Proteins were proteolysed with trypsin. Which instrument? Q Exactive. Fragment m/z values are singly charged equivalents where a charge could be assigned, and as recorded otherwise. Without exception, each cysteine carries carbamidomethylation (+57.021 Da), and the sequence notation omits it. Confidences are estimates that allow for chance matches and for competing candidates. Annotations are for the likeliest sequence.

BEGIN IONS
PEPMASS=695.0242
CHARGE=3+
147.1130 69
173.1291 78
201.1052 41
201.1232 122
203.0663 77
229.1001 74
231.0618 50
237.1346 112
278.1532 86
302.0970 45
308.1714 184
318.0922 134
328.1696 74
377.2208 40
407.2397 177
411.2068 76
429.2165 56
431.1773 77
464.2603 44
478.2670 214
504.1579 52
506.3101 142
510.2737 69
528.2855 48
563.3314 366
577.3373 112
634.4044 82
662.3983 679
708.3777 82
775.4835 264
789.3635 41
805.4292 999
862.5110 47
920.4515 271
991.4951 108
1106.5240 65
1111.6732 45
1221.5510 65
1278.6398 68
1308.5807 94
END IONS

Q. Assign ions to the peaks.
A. 147.1130 y1 +K | 278.1532 y2 +M | 377.2208 y3 +V | 478.2670 y4 +T | 577.3373 y5 +V | 708.3777 y6 +M | 805.4292 y7 +P | 920.4515 y8 +D | 991.4951 y9 +A | 1106.5240 y10 +D | 1221.5510 y11 +D | 1308.5807 y12 +S | 237.1346 b2 +VH | 308.1714 b3 +A | 407.2397 b4 +V | 506.3101 b5 +V | 563.3314 b6 +G | 662.3983 b7 +V | 775.4835 b8 +L | 862.5110 b9 +S | 1278.6398 b13 | 634.4044 a7 | 173.1291 internal LS-CO | 201.1052 internal PM-CO | 201.1232 internal LS | 203.0663 internal SD | 229.1001 internal PM | 231.0618 internal DD | 302.0970 internal DDA | 318.0922 internal SDD | 328.1696 internal PMV | 429.2165 internal PMVT | 431.1773 internal LSDD | 528.2855 internal PMVTV

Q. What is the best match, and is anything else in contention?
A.
#1 VHAVVGVLSDDADPMVTVMK 99%

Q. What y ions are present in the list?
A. y1, y2, y3, y4, y5, y6, y7, y8, y9, y10, y11 and y12.

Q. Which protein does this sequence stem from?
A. 26S proteasome regulatory subunit 4 (NEMVEDRAFT_v1g176351, A7T284), residues 157 to 176; number of other genes with the same peptide: 1.